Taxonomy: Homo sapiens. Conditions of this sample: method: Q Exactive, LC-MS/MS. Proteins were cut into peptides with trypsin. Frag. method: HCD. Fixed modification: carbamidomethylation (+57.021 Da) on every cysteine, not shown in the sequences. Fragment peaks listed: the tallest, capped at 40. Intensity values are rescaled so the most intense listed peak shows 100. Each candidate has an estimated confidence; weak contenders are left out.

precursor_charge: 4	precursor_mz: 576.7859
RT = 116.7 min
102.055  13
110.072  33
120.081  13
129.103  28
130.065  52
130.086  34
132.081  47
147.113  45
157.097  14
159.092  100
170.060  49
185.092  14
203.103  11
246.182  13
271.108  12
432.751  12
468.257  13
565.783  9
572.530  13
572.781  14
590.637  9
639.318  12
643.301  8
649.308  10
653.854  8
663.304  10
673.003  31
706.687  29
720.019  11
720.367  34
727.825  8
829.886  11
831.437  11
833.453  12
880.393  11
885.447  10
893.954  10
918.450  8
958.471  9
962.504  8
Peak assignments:
  102.06 immonium E
  110.07 immonium H
  120.08 immonium F
  129.10 y1-H2O+
  130.09 y1-NH3+
  147.11 y1+
  159.09 immonium W
  185.09 int. TT-H2O
  203.10 int. TT
  246.18 y2+
  572.53 parent-NH3++++
  572.78 parent-NH3++++ isotope
  639.32 y15+++
  663.30 b10-NH3++
  673.00 y16+++
  706.69 y17+++
  720.02 b17+++
  720.37 y6+
  727.83 b11-NH3++
  833.45 y7+
  885.45 y14-NH3++
  893.95 y14++
  958.47 y15++
  962.50 y8+
Assignment: WTTEQQQRFHEICSNLVK (0.99)
Mass error: +1.2 ppm | Matched intensity: 64% | Backbone bonds with an ion: 9 of 17 | Species: Homo sapiens | Order not fixed by the main ion series: Q5-H10, C13-L16